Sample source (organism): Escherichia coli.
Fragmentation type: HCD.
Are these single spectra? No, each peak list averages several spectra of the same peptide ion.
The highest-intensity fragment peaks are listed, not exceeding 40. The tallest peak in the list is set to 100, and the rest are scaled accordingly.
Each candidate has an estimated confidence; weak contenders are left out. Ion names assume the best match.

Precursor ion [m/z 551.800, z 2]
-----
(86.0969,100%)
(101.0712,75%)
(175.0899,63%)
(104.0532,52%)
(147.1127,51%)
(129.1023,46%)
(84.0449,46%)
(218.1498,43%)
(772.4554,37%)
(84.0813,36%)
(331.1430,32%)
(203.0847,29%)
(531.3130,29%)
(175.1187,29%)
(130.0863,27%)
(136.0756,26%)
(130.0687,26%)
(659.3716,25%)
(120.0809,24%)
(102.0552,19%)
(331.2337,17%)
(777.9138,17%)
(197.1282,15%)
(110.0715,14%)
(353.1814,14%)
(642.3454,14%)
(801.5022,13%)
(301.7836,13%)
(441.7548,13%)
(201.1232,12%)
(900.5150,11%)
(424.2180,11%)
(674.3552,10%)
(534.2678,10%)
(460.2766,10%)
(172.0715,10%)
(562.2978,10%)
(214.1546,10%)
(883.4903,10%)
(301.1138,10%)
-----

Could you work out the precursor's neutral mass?
1101.585 Da, calculated as (m/z − 1.00728) × 2.

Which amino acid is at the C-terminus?
Residue: lysine (K).

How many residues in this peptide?
Number of residues: 10.

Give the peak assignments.
84.0449 E-H2O immonium, 84.0813 K-NH3 immonium, 86.0969 L/I immonium, 101.0712 Q immonium, 102.0552 E immonium, 104.0532 M immonium, 129.1023 y1-H2O+, 130.0863 y1-NH3+, 147.1127 y1+, 175.0899 a2+, 201.1232 y2-NH3+, 203.0847 b2+, 218.1498 y2+, 331.1430 b3+, 331.2337 y3+, 441.7548 y8-H2O++, 460.2766 y4+, 531.3130 y5+, 642.3454 y6-NH3+, 659.3716 y6+, 772.4554 y7+, 883.4903 y8-NH3+, 900.5150 y8+

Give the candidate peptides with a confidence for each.
MAQLQAEIAK [near certain, 99%]

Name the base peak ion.
The peak at m/z 86.0969 belongs to L/I immonium, i.e. the immonium ion of leucine or isoleucine.

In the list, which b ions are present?
b2 and b3.

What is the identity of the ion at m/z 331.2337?
Assignment for m/z 331.2337: y3+, i.e. the last 3 residues (IAK), charge 1+.

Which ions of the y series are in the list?
y1, y2, y3, y4, y5, y6, y7 and y8.